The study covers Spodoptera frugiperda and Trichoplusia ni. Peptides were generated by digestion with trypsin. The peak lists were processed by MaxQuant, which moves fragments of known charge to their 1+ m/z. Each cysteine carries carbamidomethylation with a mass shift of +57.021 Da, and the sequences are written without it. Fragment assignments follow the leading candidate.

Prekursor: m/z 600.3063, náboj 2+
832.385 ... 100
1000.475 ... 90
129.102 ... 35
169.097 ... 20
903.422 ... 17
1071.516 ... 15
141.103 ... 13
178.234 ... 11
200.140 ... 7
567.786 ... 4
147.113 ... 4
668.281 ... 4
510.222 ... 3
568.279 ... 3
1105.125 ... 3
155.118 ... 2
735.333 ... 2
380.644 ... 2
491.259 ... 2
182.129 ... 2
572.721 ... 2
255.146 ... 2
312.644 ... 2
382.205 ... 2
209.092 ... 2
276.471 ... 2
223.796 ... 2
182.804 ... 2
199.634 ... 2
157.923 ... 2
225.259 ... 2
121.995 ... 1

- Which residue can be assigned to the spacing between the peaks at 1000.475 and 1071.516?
  With a residue mass of 71.037, alanine (A) matches the gap of 71.041.

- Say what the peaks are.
  147.113 [y1]; 491.259 [y4]; 735.333 [y6]; 832.385 [y7]; 903.422 [y8]; 1000.475 [y9]; 1071.516 [y10]; 200.140 [b2]; 129.102 [y1-H2O]; 182.129 [b2-H2O]; 141.103 [int. AP-CO]; 169.097 [int. AP]; 510.222 [int. PAPDE]

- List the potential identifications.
  1. KAPAPDEASWK	99%